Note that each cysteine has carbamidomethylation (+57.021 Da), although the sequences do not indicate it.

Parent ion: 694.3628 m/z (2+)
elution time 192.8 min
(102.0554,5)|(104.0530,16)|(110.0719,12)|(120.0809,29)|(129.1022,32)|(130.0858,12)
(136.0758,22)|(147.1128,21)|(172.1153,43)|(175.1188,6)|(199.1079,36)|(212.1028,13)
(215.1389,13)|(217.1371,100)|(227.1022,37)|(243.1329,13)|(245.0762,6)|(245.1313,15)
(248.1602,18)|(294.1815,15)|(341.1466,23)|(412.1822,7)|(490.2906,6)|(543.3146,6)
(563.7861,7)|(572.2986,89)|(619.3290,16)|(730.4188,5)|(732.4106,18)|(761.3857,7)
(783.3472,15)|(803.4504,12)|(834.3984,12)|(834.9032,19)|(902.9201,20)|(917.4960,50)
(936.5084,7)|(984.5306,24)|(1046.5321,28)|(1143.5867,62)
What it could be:
  MIPENALEEITK - 99%
Chemical formula: C60H102N14O21S
Error: +3.3 ppm
Order taken from the database: M1-I2, E9-I10
Fragment annotation: Imm-E at 102.0554, Imm-M at 104.0530, y1-H2O at 129.1022, y1-NH3 at 130.0858, y1 at 147.1128, internal-PE-CO at 199.1079, internal-IT at 215.1389, a2 at 217.1371, internal-PE at 227.1022, internal-LE at 243.1329, b2 at 245.1313, y2 at 248.1602, internal-PEN at 341.1466, internal-PENA at 412.1822, y4 at 490.2906, y10-NH3(2+) at 563.7861, y10(2+) at 572.2986, y5 at 619.3290, y6 at 732.4106, y7 at 803.4504, y8 at 917.4960, y9 at 1046.5321, y10 at 1143.5867

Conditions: This one is from Homo sapiens. Sample conditions: fraction: 06. Acquired with HCD fragmentation.